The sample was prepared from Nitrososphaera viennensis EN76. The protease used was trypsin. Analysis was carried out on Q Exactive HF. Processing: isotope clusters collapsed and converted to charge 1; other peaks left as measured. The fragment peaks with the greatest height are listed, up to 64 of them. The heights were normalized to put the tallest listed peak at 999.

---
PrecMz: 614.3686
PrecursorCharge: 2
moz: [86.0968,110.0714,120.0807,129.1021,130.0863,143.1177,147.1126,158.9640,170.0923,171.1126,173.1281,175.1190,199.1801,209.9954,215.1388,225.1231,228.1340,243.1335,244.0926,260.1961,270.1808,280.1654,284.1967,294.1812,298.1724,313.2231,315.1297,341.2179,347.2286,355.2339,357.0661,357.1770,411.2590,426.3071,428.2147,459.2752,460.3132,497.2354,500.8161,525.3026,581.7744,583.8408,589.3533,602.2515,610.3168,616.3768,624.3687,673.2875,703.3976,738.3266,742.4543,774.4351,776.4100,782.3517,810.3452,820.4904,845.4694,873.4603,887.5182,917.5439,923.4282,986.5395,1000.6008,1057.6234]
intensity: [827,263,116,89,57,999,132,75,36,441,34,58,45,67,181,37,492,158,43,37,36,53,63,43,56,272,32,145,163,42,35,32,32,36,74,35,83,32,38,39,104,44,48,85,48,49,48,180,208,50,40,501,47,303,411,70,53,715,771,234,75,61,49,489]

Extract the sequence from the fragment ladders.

Precursor m/z = 614.3686, charge = 2+, neutral mass = 1226.723 Da.

y series, C-terminal residue first, counted from water plus a proton (19.018):
y1 147.1126: +128.0948 = K
y2 260.1961: +113.0835 = L/I
y3 347.2286: +87.0325 = S
y4 460.3132: +113.0846 = L/I
y5 589.3533: +129.0401 = E
y6 703.3976: +114.0443 = N
y7 774.4351: +71.0375 = A
y8 887.5182: +113.0831 = L/I
y9 1000.6008: +113.0826 = L/I
y10 1057.6234: +57.0226 = G
MH+ exceeds the last y ion by 170.11, corresponding to maybe A + V, or G + L/I; order not shown

b series (read from the N-terminus; start 1.007, a proton):
b2 171.1126: +170.1053 = maybe A + V, or G + L/I; order not shown
b3 228.1340: +57.0214 = G
b4 341.2179: +113.0839 = L/I

These singly charged ions give only part of the sequence: [170.1053]GLLANELSLK. Mass does not tell L from I, so L stands for either.

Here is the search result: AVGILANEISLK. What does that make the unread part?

170.1053 = AV (calculated 170.106)
Whole peptide: calculated 1226.723 Da, measured 1226.723.

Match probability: 0.99
Peaks accounted for: immonium L/I (86.10) | y1-H2O+ (129.10) | y1-NH3+ (130.09) | a2+ (143.12) | y1+ (147.11) | b2+ (171.11) | int. EI-CO (215.14) | int. EI-H2O (225.12) | b3+ (228.13) | int. EI (243.13) | int. NE (244.09) | y2+ (260.20) | int. VGI (270.18) | int. GIL (284.20) | a4+ (313.22) | int. ANE (315.13) | b4+ (341.22) | y3+ (347.23) | int. GILA (355.23) | int. NEI (357.18) | int. LANE (428.21) | y4+ (460.31) | y5+ (589.35) | y6+ (703.40) | y7+ (774.44) | y8+ (887.52) | y9+ (1000.60) | y10+ (1057.62)